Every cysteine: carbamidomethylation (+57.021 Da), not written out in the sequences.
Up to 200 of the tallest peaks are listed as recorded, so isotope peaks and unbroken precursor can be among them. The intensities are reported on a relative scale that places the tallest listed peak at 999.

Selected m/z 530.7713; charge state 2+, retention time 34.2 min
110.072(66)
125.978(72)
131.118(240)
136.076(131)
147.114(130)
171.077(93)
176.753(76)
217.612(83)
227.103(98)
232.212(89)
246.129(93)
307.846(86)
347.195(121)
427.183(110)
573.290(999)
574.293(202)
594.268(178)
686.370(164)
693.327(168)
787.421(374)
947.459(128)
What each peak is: y1 147.114, int PE 227.103, a2 246.129, y3 347.195, int PEAE 427.183, y5 573.290, y5 M+1 574.293, y6 686.370, y7 787.421, y8 947.459
Top hit: LCTLPEAEK, probability 0.99
Modifications: only the fixed ones
Chemical formula: C45H77N11O16S
Theoretical neutral mass: 1059.5270 Da
Precursor error: +0.9 ppm
Intensity explained: 65%
Cleavages seen: 6 of 8
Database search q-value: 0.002
Source protein: Albumin (ALB, A0A6J2DJK1)
Measured neutral mass: 1059.528 Da
Order not shown by the fragments: P5-E6, A7-E8

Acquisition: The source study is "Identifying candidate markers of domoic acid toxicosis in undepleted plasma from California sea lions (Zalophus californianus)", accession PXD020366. Taxonomy: Zalophus californianus. Sample conditions: material: plasma, undepleted. Protease used: trypsin. Acquisition instrument: Orbitrap Fusion Lumos.